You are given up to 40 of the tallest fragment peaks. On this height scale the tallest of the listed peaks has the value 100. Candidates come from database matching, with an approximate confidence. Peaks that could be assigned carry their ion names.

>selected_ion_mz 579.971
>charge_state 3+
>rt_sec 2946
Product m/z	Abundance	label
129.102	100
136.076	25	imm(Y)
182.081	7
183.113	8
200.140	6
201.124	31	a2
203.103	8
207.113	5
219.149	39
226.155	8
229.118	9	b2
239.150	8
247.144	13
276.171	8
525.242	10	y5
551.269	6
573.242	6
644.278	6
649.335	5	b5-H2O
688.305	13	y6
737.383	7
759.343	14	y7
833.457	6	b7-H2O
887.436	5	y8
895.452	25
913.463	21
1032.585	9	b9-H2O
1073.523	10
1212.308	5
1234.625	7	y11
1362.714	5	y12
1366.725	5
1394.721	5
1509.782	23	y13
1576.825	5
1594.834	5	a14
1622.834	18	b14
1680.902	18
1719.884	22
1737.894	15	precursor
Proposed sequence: EVFKYLAKAYASNHP, firm
Explained intensity: 36%; Cleavages seen: 8 of 14; Protein match: Carboxypeptidase D (CPD, O75976); Order not shown by the fragments: E1-V2, Y5-A7, A11-H14

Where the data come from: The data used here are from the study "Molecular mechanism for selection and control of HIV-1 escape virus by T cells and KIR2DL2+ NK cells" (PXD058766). Organisms in this study: Homo sapiens and Human immunodeficiency virus 1. Conditions of this sample: strain: CD4.221-C*12:02; material: B lymphoblastoid cells; treatment: HIV-1 NL4-3 PolV472A infection; genotype: virus Pol V472A mutant; time: 3 days post infection; extract: HLA class I peptides (W6/32 immunoprecipitation); fraction: even fraction pool. Which protease was used? None; the peptides were measured undigested. Spectra were acquired on Q Exactive HF.